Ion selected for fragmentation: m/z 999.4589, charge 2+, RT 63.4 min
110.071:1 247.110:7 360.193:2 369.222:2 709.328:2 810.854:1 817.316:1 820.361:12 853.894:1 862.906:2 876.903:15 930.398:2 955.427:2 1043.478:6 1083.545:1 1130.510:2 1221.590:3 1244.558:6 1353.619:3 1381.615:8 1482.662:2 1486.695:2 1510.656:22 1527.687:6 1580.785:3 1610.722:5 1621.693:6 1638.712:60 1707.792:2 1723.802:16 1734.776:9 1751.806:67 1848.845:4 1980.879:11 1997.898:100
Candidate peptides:
  [Acetyl]-MEDQRDLISNHEQLPM (confidence 99%)
PTMs: acetylation on the N-terminus
Elemental formula: C82H132N24O30S2
Theoretical neutral mass: 1996.8983 Da
Neutral mass: 1996.903 Da
Order not fixed by the main ion series: M1-D3, Q4-D6
Interpreted peaks:
247.110  y2 +PM
360.193  y3 +L
955.427  y8
1580.785  y13
817.316  b6
930.398  b7 +L
1043.478  b8 +I
1130.510  b9 +S
1244.558  b10 +N
1381.615  b11 +H
1510.656  b12 +E
1638.712  b13 +Q
1751.806  b14 +L
1848.845  b15 +P
1621.693  b13-17
810.854  b13-18^2+
1734.776  b14-17
1353.619  a11
1482.662  a12
1610.722  a13
1723.802  a14
1997.898  prec
110.071  imm(H)

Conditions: Source species: Bos taurus. Cell lysis, BoLA-I depletion then BoLA-DR immunoaffinity capture (ILA-21), acid elution, RP-HPLC fractionation with odd/even pooling; nanoLC-MS/MS on PepMap C18, HCD top20 on Orbitrap Fusion Lumos or Q Exactive HF-X. No protease was used to prepare these peptides.